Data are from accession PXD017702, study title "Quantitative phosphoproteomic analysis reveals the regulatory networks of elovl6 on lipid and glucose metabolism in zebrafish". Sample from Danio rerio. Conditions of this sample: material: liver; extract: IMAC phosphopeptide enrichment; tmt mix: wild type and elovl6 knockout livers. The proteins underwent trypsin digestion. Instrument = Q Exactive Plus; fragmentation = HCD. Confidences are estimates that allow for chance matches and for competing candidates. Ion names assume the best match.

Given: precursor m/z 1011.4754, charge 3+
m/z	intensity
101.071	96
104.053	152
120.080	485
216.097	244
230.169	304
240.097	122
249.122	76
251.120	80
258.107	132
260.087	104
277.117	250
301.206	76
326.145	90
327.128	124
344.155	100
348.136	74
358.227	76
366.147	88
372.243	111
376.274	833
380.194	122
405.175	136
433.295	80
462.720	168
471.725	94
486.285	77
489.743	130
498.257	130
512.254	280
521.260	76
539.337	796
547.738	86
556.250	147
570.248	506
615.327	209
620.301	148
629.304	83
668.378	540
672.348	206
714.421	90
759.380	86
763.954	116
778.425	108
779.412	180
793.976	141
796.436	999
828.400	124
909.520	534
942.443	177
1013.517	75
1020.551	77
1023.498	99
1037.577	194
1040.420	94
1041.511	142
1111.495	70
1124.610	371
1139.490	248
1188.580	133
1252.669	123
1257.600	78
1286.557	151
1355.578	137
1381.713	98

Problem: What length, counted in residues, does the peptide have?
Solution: Peptide length = 23 residues.

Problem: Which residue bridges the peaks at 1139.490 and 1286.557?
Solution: The gap amounts to 147.067; the matching residue is phenylalanine (F) at residue mass 147.068.

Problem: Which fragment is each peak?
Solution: 101.071 -> imm Q, 104.053 -> imm M, 120.080 -> imm F, 216.097 -> internal QS, 230.169 -> intact tag, 240.097 -> internal EQ-H2O, 249.122 -> internal FE-CO, 258.107 -> internal EQ, 277.117 -> internal FE, 301.206 -> b1, 326.145 -> internal QSQ-H2O, 344.155 -> internal QSQ, 348.136 -> internal FSM-H2O, 366.147 -> internal FSM, 372.243 -> b2, 376.274 -> y1, 405.175 -> internal FEQ, 486.285 -> b4, 539.337 -> y2, 615.327 -> b5, 668.378 -> y3, 672.348 -> b6, 759.380 -> b7, 778.425 -> y4-H2O, 779.412 -> y4-NH3, 796.436 -> y4, 828.400 -> b8-H3PO4, 909.520 -> y5, 942.443 -> b9-H3PO4, 1020.551 -> y6-NH3, 1037.577 -> y6, 1040.420 -> b9, 1041.511 -> b10-H3PO4, 1111.495 -> a10, 1124.610 -> y7, 1139.490 -> b10, 1188.580 -> b11-H3PO4, 1252.669 -> y8, 1286.557 -> b11, 1355.578 -> b12-H2O, 1381.713 -> y9

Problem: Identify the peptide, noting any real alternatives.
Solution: (tmt)-AAGGEGSS(ph)NVFSMFEQSQIQEYK(tmt) (very high, 98%)

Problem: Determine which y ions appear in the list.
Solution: y1, y2, y3, y4, y5, y6, y7, y8 and y9.

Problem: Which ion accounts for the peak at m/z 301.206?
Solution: The m/z 301.206 peak is b1, meaning the first residue (A), charge 1+.